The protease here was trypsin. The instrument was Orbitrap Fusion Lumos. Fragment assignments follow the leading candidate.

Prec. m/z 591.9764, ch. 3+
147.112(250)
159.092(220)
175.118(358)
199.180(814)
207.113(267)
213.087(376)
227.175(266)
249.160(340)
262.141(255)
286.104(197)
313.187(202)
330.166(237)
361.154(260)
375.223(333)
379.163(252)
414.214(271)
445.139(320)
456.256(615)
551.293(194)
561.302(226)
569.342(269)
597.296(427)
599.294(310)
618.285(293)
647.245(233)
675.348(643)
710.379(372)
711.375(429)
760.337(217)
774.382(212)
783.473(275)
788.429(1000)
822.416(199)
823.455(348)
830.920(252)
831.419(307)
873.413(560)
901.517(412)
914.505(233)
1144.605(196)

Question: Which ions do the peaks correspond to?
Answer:
y1 +K: 147.11
y2 +D: 262.14
y3 +L: 375.22
y4 +W: 561.30
y5 +N: 675.35
y6 +I: 788.43
y7 +I: 901.52
y9 +NE: 1144.61
y12²⁺ +DKC[+57.0215]: 774.38
y13²⁺ +L: 830.92
b2 +IL: 227.18
b7: 873.41
y13-NH3²⁺: 822.42
a2: 199.18
int INW: 414.21
Imm-W: 159.09
y13²⁺+i: 831.42

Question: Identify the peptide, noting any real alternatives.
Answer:
  ILDKC[+57.0215]NEIINWLDK (near certain)